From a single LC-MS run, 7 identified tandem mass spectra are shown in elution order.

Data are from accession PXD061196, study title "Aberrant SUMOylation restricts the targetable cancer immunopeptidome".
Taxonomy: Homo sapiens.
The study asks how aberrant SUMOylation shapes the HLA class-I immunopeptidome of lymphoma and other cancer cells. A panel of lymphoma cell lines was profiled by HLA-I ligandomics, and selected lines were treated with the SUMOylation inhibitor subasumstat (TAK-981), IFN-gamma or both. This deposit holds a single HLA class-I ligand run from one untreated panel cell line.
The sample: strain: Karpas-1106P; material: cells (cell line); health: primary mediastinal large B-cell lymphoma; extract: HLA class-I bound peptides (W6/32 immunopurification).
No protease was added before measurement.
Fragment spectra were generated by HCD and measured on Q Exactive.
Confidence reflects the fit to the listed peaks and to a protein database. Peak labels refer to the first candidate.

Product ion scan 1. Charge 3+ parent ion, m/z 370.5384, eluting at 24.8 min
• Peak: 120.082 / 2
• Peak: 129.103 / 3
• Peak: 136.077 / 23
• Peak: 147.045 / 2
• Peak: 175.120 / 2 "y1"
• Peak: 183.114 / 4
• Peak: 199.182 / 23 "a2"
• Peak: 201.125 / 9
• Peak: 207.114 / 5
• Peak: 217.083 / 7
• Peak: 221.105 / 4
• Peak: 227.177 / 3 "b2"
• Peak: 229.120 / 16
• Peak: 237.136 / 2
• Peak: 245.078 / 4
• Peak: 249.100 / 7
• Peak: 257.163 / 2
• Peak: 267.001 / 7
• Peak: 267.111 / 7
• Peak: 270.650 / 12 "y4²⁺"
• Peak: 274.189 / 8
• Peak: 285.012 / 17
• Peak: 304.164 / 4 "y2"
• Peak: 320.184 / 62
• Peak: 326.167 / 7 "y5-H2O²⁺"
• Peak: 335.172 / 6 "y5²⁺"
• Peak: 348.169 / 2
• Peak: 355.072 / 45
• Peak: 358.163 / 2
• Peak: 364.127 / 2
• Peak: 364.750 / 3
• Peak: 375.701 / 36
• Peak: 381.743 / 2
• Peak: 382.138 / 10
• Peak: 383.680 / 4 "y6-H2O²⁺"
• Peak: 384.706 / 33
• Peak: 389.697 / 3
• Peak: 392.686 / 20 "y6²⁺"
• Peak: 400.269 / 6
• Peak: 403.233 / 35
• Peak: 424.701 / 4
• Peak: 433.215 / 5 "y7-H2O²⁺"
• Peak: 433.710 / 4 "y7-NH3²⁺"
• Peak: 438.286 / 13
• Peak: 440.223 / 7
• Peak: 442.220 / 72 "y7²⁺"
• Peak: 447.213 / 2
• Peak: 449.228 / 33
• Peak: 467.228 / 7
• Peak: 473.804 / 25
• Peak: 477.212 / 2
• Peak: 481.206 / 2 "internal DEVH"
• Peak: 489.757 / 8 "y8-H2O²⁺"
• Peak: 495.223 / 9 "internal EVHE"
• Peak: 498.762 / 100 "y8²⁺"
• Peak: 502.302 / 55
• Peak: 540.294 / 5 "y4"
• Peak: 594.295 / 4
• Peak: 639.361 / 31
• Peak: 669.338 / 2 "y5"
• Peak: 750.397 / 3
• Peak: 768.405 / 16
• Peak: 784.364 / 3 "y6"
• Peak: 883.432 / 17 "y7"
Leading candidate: IIVDEVHER
Assignment confidence: highly likely
Lower-ranked matches: LIVDEVHER (less likely)
Modified residues: none

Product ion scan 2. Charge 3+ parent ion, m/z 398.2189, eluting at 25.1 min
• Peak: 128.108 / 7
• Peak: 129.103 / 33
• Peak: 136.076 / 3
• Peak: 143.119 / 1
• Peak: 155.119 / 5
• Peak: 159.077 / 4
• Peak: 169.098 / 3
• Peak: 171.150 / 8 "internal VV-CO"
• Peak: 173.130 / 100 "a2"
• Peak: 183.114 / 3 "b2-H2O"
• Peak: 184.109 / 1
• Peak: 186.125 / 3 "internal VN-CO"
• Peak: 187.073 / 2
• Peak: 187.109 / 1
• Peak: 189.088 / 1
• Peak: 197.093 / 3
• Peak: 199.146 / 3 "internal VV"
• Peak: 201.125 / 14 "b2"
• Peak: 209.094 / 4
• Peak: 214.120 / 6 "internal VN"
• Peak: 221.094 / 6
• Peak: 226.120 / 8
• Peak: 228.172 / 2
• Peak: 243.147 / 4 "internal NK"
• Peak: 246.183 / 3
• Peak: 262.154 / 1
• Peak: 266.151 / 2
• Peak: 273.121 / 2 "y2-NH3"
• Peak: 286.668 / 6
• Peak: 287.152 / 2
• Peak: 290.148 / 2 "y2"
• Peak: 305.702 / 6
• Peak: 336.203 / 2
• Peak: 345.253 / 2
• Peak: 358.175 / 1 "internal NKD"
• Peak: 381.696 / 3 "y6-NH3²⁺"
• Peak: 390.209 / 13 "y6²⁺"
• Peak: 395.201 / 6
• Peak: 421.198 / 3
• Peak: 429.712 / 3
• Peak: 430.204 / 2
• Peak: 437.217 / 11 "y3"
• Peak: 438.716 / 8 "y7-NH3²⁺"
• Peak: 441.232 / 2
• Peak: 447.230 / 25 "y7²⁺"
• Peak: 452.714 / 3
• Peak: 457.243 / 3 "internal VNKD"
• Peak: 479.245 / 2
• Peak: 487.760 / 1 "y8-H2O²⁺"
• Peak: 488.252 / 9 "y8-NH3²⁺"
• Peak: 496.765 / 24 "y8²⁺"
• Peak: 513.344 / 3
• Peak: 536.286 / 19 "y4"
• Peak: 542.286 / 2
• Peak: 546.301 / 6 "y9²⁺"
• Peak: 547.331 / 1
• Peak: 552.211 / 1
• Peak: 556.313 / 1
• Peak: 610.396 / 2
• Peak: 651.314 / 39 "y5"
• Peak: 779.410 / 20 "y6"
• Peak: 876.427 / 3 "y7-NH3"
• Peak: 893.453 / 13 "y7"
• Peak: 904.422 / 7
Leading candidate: TVVNKDVFRD
Assignment confidence: almost certain
Modified residues: none

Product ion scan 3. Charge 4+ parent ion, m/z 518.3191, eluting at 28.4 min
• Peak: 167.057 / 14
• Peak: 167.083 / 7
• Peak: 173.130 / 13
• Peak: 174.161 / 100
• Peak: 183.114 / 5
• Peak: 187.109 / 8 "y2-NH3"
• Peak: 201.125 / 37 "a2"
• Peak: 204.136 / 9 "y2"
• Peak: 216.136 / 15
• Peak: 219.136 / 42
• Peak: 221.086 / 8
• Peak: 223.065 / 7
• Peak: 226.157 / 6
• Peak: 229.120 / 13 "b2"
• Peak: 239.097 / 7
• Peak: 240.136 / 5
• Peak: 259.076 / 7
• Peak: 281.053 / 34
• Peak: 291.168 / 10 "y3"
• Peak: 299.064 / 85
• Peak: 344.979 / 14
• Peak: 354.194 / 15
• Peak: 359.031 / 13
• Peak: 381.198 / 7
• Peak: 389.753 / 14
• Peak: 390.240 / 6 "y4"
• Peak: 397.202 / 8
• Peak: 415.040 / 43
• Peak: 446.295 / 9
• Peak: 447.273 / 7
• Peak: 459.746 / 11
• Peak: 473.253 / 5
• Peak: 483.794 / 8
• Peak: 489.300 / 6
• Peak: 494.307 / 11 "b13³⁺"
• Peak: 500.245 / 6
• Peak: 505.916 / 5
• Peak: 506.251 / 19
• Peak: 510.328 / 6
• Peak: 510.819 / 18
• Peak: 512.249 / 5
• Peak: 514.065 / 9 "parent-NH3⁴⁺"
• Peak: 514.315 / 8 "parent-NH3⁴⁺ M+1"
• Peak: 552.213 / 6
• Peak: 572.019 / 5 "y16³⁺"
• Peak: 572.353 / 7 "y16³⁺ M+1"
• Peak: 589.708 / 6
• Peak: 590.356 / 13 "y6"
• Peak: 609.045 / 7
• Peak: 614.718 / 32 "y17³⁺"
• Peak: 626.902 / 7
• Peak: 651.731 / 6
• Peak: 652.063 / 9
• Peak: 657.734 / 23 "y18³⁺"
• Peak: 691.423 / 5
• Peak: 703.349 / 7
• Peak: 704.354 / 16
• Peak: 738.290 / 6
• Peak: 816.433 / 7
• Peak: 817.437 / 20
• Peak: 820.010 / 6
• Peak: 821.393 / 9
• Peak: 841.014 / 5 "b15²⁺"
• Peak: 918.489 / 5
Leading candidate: VEKNNSRIKLGLKSLVSKG
Assignment confidence: highly likely
Modified residues: none

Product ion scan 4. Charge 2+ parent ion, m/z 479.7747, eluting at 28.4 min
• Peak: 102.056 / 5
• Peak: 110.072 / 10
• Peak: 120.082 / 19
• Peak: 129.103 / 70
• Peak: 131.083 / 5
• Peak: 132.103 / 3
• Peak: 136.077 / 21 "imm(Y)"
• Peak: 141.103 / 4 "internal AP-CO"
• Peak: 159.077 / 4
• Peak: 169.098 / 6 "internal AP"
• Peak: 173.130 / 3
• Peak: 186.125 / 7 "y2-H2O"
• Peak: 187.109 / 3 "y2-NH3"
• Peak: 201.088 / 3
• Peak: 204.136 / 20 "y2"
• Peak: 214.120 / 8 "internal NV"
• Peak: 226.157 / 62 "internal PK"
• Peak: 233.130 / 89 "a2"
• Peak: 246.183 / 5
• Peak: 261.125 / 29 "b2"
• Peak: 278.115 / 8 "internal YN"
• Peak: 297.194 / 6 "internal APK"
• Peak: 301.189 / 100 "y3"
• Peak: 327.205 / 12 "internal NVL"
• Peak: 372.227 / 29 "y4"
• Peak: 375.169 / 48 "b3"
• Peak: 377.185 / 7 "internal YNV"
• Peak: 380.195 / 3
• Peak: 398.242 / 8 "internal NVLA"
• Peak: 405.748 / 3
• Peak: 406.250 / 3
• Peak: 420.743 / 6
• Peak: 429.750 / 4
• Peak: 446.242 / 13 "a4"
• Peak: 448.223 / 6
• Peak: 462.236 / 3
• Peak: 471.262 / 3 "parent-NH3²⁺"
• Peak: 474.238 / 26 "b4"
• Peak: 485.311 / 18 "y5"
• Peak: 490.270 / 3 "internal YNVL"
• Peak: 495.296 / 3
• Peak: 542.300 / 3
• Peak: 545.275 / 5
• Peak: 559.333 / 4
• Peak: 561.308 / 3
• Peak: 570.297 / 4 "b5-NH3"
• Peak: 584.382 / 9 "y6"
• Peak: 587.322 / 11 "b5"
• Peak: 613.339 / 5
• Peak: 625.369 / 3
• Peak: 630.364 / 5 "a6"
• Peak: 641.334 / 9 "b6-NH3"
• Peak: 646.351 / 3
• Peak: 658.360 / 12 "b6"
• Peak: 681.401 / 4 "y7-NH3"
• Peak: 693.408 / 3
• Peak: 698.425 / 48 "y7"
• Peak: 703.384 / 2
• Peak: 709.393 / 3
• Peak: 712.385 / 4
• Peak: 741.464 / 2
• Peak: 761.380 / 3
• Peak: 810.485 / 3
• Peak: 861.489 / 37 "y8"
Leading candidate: PYNVLAPKG
Assignment confidence: almost certain
Modified residues: none

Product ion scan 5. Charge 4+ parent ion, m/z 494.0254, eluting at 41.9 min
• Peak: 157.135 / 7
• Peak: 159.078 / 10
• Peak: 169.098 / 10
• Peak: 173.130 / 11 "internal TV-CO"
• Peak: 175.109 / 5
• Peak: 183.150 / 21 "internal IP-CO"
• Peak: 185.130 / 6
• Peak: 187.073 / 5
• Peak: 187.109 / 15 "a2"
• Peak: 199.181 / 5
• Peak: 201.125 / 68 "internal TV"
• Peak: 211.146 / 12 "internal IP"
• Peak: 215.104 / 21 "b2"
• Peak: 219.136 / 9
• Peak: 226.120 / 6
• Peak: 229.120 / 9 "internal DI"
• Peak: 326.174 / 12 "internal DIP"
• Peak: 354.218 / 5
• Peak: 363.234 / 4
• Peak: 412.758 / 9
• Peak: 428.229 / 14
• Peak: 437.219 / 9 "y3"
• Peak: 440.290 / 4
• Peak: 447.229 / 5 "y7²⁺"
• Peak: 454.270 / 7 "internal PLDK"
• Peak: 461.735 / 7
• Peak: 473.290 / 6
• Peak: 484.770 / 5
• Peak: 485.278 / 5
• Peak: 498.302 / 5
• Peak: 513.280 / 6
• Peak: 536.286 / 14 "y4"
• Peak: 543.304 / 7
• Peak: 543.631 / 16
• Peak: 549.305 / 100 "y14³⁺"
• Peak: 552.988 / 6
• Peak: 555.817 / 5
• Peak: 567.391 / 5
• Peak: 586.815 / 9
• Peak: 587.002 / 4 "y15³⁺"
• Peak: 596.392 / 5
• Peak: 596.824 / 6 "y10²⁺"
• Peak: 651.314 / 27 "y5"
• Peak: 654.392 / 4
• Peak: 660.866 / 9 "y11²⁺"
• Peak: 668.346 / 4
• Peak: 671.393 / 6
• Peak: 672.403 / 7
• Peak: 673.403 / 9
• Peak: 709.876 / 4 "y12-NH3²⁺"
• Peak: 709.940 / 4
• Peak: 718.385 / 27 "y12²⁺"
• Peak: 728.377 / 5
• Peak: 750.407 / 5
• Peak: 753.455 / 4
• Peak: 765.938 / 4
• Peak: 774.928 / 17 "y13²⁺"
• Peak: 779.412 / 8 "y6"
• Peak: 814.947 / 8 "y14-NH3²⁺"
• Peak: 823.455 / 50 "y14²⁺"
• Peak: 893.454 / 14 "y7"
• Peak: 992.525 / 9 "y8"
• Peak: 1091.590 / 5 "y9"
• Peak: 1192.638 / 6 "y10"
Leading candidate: VDIPLDKTVVNKDVFRD
Assignment confidence: almost certain
Modified residues: none

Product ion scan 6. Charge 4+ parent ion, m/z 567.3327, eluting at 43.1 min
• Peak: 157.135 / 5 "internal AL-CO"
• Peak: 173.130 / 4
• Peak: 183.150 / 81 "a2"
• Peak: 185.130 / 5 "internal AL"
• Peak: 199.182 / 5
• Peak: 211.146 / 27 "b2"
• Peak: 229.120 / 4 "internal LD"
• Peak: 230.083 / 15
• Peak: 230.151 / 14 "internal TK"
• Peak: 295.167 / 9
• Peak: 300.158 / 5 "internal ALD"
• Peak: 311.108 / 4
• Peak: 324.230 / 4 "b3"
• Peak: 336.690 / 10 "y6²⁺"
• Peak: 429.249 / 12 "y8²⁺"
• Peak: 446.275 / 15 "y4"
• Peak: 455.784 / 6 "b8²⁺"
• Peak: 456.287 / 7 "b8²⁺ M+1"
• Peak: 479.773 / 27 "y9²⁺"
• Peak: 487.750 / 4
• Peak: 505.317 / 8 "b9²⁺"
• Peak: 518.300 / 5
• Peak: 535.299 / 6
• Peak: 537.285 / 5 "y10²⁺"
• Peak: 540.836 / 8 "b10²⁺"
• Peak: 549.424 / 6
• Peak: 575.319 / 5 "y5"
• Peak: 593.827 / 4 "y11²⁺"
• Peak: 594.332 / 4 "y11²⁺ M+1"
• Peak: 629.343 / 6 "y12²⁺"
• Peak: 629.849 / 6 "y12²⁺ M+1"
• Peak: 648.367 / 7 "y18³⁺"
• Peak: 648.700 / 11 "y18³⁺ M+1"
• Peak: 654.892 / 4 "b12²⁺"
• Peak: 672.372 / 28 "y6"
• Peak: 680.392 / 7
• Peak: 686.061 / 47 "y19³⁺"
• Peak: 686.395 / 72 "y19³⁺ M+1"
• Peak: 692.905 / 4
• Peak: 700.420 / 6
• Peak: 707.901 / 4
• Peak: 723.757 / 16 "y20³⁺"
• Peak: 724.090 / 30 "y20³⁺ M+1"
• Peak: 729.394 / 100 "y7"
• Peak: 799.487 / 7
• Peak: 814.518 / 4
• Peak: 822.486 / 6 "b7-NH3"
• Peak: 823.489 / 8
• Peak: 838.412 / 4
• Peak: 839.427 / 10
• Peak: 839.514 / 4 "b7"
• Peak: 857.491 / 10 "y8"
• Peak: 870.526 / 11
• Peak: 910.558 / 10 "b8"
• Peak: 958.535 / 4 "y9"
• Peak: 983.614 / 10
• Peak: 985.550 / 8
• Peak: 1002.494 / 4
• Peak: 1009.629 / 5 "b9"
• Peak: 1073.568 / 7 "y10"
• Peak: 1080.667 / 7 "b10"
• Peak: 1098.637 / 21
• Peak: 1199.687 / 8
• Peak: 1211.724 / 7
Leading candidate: PILYRPVAVALDTKGPEIRTG
Assignment confidence: almost certain
Modified residues: none

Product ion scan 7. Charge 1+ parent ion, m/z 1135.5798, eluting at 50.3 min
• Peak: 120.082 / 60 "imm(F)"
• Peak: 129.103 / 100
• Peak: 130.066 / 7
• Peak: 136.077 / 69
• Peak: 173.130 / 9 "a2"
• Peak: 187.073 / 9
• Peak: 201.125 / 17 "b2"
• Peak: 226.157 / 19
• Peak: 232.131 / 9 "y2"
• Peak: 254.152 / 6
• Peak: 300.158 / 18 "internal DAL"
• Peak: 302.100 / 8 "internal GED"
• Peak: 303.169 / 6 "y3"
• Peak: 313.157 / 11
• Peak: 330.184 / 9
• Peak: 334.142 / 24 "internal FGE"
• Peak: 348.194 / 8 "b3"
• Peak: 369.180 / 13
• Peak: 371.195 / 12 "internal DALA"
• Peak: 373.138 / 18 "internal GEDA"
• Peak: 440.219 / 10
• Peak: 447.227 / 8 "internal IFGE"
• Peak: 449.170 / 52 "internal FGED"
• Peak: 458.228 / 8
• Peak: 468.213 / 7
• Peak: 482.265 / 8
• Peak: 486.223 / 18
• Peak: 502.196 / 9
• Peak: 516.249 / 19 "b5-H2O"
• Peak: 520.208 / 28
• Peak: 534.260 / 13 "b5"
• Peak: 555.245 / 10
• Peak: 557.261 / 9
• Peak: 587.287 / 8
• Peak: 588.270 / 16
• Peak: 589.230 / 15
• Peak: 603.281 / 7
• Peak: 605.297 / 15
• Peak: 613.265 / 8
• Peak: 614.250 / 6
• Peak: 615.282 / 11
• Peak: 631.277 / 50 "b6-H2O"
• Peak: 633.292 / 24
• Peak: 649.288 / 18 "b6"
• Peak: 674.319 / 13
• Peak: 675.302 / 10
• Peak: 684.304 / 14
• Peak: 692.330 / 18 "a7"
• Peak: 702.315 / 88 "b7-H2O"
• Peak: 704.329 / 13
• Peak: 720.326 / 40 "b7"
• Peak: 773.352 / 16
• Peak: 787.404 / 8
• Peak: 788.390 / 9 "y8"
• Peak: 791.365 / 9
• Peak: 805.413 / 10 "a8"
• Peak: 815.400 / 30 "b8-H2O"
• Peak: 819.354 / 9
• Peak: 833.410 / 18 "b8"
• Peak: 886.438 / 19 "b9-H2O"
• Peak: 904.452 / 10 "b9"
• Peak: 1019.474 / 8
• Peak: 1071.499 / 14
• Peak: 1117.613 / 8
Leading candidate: SIFGEDALANV
Assignment confidence: highly likely
Modified residues: none